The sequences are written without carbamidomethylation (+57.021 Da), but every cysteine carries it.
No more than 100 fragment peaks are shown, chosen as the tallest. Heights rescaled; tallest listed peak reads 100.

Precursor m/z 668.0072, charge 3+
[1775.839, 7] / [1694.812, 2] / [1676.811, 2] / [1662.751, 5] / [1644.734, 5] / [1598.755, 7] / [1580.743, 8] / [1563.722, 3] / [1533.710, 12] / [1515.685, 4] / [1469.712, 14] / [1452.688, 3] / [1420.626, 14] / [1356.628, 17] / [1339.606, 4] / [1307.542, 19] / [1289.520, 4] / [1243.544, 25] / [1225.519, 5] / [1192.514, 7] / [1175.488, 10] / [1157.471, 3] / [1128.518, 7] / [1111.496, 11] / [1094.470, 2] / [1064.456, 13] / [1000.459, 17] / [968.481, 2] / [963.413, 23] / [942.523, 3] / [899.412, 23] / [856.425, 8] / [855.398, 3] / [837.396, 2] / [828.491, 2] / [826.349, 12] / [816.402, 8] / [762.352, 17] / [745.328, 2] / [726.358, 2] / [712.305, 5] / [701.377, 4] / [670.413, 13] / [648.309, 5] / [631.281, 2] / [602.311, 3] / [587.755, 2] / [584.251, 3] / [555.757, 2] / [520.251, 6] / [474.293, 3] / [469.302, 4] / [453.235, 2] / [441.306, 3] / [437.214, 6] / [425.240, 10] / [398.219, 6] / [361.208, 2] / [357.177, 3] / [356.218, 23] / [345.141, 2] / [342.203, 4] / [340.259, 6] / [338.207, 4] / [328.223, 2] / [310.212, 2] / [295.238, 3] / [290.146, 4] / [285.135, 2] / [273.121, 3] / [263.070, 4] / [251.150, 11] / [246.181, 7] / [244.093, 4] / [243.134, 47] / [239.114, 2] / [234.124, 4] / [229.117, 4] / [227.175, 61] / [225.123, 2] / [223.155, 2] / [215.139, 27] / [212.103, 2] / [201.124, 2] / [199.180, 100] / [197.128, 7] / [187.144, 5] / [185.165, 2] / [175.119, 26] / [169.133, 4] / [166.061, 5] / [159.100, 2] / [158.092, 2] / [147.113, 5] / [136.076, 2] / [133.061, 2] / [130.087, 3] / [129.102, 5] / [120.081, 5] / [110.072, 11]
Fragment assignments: 199.180 = a2, 227.175 = b2, 243.134 = internal LE, 215.139 = internal LE-CO, 175.119 = y1, 1243.544 = y10-CH4SO, 899.412 = y7-CH4SO, 356.218 = internal LLE, 963.413 = y7, 1307.542 = y10, 1356.628 = y11-CH4SO, 1000.459 = y8-CH4SO, 762.352 = y6-CH4SO, 1420.626 = y11, 1469.712 = y12-CH4SO, 1064.456 = y8, 1533.710 = y12, 826.349 = y6, 110.072 = immonium H, 1175.488 = y9-NH3, 1598.755 = y13-CH4SO, 1192.514 = y9, 1775.839 = y14, 1128.518 = y9-CH4SO, 437.214 = y3, 520.251 = y4-CH4SO, 340.259 = b3, 1662.751 = y13, 648.309 = y5-CH4SO, 120.081 = immonium F, 712.305 = y5, 1644.734 = y13-H2O, 290.146 = y2, 244.093 = internal DQ, 469.302 = b4, 342.203 = internal LLD, 229.117 = internal LD, 701.377 = b12-NH3 2+, 338.207 = internal LLE-H2O, 357.177 = internal LDQ, 273.121 = y2-NH3, 584.251 = y4, 441.306 = a4, 587.755 = y9-H2O 2+, 239.114 = internal TH, 225.123 = internal LE-H2O, 345.141 = internal DQT, 201.124 = internal LD-CO, 158.092 = y1-NH3
Peptide candidates:
1. LLLELLDQTHNQM[Oxidation]FDR: 99%
Modified residues: oxidation on M13 | Formula: C87H140N24O28S | Calculated monoisotopic mass: 2000.9990 Da | Intensity explained: 76% | Bond coverage: 14 of 15 | Order not shown by the fragments: none

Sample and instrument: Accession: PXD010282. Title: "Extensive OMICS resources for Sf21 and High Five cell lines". Species in the dataset: Spodoptera frugiperda and Trichoplusia ni. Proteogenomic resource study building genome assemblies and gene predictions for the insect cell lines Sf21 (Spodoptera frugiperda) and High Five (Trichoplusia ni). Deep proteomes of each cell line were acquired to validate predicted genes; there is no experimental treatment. Protease: trypsin. Peaks come from MaxQuant's processed lists, in which most multiply charged fragments are given as 1+.